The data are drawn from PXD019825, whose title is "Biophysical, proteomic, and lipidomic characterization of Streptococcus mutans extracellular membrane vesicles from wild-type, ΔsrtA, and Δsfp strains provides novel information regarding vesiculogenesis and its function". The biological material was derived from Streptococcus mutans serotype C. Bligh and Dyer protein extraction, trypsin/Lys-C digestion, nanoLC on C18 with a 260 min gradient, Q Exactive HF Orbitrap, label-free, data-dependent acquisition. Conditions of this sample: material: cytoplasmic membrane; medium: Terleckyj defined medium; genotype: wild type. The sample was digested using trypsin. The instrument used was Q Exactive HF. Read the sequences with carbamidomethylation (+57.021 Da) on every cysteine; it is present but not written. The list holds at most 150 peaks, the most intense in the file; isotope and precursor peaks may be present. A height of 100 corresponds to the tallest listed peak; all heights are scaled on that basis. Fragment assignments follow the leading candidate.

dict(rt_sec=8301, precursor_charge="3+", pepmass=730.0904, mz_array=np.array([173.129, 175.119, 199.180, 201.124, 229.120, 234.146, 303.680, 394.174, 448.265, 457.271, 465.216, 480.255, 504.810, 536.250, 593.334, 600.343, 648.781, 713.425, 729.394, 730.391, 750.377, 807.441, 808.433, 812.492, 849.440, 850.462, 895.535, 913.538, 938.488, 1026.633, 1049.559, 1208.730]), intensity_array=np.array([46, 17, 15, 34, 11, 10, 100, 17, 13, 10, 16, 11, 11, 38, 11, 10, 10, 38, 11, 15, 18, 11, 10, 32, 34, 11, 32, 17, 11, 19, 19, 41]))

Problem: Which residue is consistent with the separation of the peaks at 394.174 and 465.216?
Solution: The observed gap, 71.042, agrees with the residue mass of alanine (A), 71.037.

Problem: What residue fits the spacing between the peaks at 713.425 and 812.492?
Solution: The peaks are 99.067 apart, matching valine (V) with residue mass 99.068.

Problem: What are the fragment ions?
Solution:
int VT-CO: 173.129
int VT: 201.124
y2: 234.146
y3: 394.174
b9-H2O++: 448.265
b9++: 457.271
y4: 465.216
b10-H2O++: 504.810
y5: 536.250
b6: 600.343
b7: 713.425
y7: 750.377
b8: 812.492
y8: 849.440
b9-H2O: 895.535
b9: 913.538
b10: 1026.633
y10: 1049.559
b12-H2O: 1208.730

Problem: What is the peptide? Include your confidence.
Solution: RTIATGLVTLLSIVTLAACSK
Confidence in the match: 90%

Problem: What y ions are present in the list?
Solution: y2, y3, y4, y5, y7, y8 and y10.